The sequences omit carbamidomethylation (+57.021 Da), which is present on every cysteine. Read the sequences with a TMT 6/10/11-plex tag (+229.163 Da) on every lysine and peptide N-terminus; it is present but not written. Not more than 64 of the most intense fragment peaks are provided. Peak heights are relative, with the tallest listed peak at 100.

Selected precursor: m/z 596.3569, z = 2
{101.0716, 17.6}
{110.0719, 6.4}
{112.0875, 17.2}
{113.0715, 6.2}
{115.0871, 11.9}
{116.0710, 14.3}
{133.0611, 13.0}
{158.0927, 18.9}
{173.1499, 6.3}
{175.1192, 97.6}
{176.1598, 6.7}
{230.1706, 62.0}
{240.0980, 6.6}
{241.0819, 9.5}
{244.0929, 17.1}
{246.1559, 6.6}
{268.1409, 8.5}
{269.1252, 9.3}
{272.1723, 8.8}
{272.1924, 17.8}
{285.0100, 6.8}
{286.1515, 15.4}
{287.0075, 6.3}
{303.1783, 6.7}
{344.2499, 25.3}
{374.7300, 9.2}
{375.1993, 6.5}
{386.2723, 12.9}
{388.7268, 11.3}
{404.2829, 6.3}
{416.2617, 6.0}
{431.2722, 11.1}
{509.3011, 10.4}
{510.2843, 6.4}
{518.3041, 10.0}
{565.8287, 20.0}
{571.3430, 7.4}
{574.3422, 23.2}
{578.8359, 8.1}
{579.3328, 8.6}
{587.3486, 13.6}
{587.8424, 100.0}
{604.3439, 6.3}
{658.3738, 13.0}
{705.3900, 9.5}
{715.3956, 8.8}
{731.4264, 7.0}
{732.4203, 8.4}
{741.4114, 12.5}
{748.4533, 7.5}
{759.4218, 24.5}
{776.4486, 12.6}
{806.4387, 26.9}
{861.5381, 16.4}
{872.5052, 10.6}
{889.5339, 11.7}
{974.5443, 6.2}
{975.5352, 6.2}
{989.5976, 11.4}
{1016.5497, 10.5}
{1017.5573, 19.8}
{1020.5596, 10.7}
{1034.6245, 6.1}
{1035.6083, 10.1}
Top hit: RTTSTLQR
Certainty: very high, 99%
Lower-ranked matches: n/a
Calculated mass: 1190.6934 Da
Precursor mass error: +4.9 ppm
Explained intensity: 56%
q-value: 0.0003
Order not shown by the fragments: S4-T5
Fragment assignments:
| m/z | ion |
|---|---|
| 175.1192 | y1 |
| 303.1783 | y2 |
| 416.2617 | y3 |
| 604.3439 | y5 |
| 705.3900 | y6 |
| 806.4387 | y7 |
| 386.2723 | b1 |
| 776.4486 | b5 |
| 388.7268 | b5 2+ |
| 889.5339 | b6 |
| 509.3011 | b7 2+ |
| 158.0927 | y1-NH3 |
| 286.1515 | y2-NH3 |
| 571.3430 | b3-NH3 |
| 658.3738 | b4-NH3 |
| 759.4218 | b5-NH3 |
| 872.5052 | b6-NH3 |
| 748.4533 | a5 |
| 861.5381 | a6 |
| 587.3486 | precursor-H2O 2+ |
| 587.8424 | precursor-NH3 2+ |
| 101.0716 | imm. Q |
| 112.0875 | imm. R-NH3 |
| 230.1706 | tag ion |

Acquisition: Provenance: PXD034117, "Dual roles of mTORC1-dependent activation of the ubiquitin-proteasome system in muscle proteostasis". Origin (species): Mus musculus. Proteomics of mouse muscle with chronic mTORC1 stimulation through muscle-specific Tsc1 deletion, with or without PKB/Akt stimulation, compared with controls. The study tests how mTORC1 drives ubiquitin-proteasome system stimulation and muscle atrophy. The protease used was trypsin. Spectra were acquired on Q Exactive HF.